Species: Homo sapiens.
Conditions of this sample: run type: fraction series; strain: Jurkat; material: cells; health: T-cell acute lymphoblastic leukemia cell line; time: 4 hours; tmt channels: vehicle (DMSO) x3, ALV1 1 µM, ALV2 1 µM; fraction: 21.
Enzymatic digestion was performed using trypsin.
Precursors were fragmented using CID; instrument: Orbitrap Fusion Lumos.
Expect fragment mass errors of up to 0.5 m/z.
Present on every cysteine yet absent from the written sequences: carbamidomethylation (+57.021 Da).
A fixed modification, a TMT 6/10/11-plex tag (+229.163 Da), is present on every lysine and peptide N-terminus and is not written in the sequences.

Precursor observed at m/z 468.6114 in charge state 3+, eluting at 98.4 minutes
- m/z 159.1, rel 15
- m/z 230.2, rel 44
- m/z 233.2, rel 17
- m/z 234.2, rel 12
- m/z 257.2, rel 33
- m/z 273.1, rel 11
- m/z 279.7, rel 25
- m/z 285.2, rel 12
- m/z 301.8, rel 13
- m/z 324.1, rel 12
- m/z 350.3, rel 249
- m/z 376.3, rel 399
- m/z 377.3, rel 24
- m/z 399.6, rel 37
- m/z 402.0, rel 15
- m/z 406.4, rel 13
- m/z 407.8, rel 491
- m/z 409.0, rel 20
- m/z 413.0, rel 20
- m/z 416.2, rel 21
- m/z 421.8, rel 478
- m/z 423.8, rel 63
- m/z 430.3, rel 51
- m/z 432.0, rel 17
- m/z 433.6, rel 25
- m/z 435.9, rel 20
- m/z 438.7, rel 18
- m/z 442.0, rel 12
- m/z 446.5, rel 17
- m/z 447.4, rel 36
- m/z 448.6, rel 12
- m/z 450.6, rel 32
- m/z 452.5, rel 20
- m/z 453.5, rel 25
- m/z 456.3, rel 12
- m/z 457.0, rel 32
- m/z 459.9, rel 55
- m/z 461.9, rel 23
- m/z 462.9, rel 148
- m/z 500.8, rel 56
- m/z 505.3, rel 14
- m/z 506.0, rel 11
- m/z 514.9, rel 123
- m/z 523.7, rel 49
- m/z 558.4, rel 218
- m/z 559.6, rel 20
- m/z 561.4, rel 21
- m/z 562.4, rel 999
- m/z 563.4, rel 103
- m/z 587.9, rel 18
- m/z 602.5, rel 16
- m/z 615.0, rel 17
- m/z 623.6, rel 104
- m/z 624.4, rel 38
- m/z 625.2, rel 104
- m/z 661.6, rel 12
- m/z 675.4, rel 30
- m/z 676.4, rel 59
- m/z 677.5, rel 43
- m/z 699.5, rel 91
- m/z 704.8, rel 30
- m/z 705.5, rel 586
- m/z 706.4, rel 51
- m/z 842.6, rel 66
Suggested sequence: SIQFHWK
Match probability: 0.99
Protein match: T-cell surface glycoprotein CD4 (CD4, P01730)
Species: Homo sapiens
Stretches of unproven order: S1-I2
Fragment ions:
- m/z 159.1, rel 15, ion unassigned
- m/z 230.2, rel 44, ion unassigned
- m/z 233.2, rel 17, ion unassigned
- m/z 234.2, rel 12, ion unassigned
- m/z 257.2, rel 33, ion unassigned
- m/z 273.1, rel 11, ion unassigned
- m/z 279.7, rel 25, ion unassigned
- m/z 285.2, rel 12, ion unassigned
- m/z 301.8, rel 13, ion unassigned
- m/z 324.1, rel 12, ion unassigned
- m/z 350.3, rel 249, ion y3^2+
- m/z 376.3, rel 399, ion y1
- m/z 377.3, rel 24, ion y1 isotope
- m/z 399.6, rel 37, ion unassigned
- m/z 402.0, rel 15, ion unassigned
- m/z 406.4, rel 13, ion unassigned
- m/z 407.8, rel 491, ion unassigned
- m/z 409.0, rel 20, ion unassigned
- m/z 413.0, rel 20, ion unassigned
- m/z 416.2, rel 21, ion unassigned
- m/z 421.8, rel 478, ion b5^2+
- m/z 423.8, rel 63, ion y4^2+
- m/z 430.3, rel 51, ion b2
- m/z 432.0, rel 17, ion unassigned
- m/z 433.6, rel 25, ion unassigned
- m/z 435.9, rel 20, ion unassigned
- m/z 438.7, rel 18, ion unassigned
- m/z 442.0, rel 12, ion unassigned
- m/z 446.5, rel 17, ion unassigned
- m/z 447.4, rel 36, ion unassigned
- m/z 448.6, rel 12, ion unassigned
- m/z 450.6, rel 32, ion unassigned
- m/z 452.5, rel 20, ion unassigned
- m/z 453.5, rel 25, ion unassigned
- m/z 456.3, rel 12, ion unassigned
- m/z 457.0, rel 32, ion unassigned
- m/z 459.9, rel 55, ion unassigned
- m/z 461.9, rel 23, ion unassigned
- m/z 462.9, rel 148, ion prec-H2O^3+
- m/z 500.8, rel 56, ion unassigned
- m/z 505.3, rel 14, ion unassigned
- m/z 506.0, rel 11, ion unassigned
- m/z 514.9, rel 123, ion b6^2+
- m/z 523.7, rel 49, ion unassigned
- m/z 558.4, rel 218, ion b3
- m/z 559.6, rel 20, ion b3 isotope
- m/z 561.4, rel 21, ion unassigned
- m/z 562.4, rel 999, ion y2
- m/z 563.4, rel 103, ion y2 isotope
- m/z 587.9, rel 18, ion unassigned
- m/z 602.5, rel 16, ion unassigned
- m/z 615.0, rel 17, ion unassigned
- m/z 623.6, rel 104, ion unassigned
- m/z 624.4, rel 38, ion unassigned
- m/z 625.2, rel 104, ion unassigned
- m/z 661.6, rel 12, ion unassigned
- m/z 675.4, rel 30, ion unassigned
- m/z 676.4, rel 59, ion unassigned
- m/z 677.5, rel 43, ion unassigned
- m/z 699.5, rel 91, ion y3
- m/z 704.8, rel 30, ion unassigned
- m/z 705.5, rel 586, ion b4
- m/z 706.4, rel 51, ion b4 isotope
- m/z 842.6, rel 66, ion b5